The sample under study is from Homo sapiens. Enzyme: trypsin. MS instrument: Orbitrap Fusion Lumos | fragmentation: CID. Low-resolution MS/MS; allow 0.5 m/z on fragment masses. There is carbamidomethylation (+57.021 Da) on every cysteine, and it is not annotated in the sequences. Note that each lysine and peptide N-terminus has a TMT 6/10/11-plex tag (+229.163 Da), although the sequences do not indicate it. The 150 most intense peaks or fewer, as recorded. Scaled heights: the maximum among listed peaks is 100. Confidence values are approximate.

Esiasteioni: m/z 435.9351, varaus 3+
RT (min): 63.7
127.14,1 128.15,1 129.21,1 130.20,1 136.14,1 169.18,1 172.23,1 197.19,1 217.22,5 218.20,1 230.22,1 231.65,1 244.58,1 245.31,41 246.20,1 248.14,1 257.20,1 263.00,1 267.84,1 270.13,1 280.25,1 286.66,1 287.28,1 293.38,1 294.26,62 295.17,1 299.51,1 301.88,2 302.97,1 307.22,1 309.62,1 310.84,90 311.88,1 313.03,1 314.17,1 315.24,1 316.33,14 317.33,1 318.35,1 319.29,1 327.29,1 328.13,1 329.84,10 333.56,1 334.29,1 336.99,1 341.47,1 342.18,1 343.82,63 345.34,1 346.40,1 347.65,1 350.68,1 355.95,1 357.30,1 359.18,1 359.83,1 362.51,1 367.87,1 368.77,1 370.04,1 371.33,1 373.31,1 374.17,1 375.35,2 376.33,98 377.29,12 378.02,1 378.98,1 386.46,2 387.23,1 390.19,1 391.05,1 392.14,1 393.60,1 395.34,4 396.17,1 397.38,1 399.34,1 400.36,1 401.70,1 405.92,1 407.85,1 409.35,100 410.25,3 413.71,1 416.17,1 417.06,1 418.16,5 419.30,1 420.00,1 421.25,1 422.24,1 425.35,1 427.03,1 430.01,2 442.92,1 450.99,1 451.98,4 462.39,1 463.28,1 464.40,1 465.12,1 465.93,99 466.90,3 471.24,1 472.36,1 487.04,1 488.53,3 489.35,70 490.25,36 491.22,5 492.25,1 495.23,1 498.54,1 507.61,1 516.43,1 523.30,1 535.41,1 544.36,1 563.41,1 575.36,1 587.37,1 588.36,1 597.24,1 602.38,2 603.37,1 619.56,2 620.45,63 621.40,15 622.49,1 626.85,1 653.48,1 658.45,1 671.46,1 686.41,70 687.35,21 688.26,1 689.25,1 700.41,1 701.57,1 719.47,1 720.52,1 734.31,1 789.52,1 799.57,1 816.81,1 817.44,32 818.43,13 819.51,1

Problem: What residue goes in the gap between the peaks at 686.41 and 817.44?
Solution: Peak-to-peak difference 131.03; matches methionine (M), residue mass 131.04.

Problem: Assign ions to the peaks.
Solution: 376.33 [y1], 489.35 [y2], 245.31 [y2^2], 620.45 [y3], 310.84 [y3^2], 686.41 [b4], 343.82 [b4^2], 817.44 [b5], 409.35 [b5^2], 465.93 [b6^2], 602.38 [y3-H2O], 377.29 [y1+i], 603.37 [y3-H2O+i], 621.40 [y3+i], 687.35 [b4+i], 818.43 [b5+i]

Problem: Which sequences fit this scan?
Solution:
- EEVVMLK [0.95]

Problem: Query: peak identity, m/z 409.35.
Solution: The identity of the m/z 409.35 peak is b5^2: the first 5 residues (EEVVM), charge 2+.